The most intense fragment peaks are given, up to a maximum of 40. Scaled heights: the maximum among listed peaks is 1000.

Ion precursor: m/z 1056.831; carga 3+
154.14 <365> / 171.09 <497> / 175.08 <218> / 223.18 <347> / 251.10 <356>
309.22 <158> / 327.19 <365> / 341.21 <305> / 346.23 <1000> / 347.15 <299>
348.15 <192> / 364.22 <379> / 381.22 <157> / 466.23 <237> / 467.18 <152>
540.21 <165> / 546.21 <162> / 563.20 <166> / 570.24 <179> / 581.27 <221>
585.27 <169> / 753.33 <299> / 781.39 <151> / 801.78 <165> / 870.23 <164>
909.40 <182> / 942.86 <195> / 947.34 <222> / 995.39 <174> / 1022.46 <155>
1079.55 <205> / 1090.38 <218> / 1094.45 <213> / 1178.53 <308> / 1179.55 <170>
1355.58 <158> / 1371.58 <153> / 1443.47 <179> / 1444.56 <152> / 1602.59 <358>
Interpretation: HIIPAFDDLGM[Oxidation]EVIGTGYEFGHGDDYKR
Certainty: high, 99%
PTMs: oxidation on M11
Elemental formula: C142H206N36O45S
Monoisotopic mass: 3167.4659 Da
Bond coverage: 14 of 27
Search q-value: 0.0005
Source protein: Nitrogenase protein alpha chain (nifD, O84929)
Species: Trichodesmium erythraeum
Observed mass: 3167.471 Da
Stretches of unproven order: H1-I2, P4-D8, M11-E12, V13-I14, G15-T16, G17-E19, G21-H22, G23-D24, Y26-K27
Annotated peaks:
* 175.08 = y1
* 223.18 = a2
* 251.10 = b2
* 346.23 = b3-H2O
* 364.22 = b3
* 466.23 = y3
* 540.21 = b10²⁺
* 563.20 = y4-H2O
* 581.27 = y4
* 753.33 = y6
* 801.78 = y14²⁺
* 909.40 = b8
* 947.34 = y8
* 1022.46 = b9
* 1079.55 = b10
* 1094.45 = y9
* 1355.58 = b12
* 1443.47 = y12
* 1444.56 = y12 13C

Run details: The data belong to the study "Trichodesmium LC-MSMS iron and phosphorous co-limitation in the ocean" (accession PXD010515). The sample under study is from Trichodesmium erythraeum IMS101. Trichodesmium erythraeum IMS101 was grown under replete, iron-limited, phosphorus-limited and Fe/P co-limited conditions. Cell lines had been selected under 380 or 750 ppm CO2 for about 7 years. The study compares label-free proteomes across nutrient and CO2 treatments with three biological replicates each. The sample: strain: IMS101. The proteins had been digested by trypsin. Instrument of acquisition: Orbitrap Fusion. Fragment tolerance: 0.5 m/z.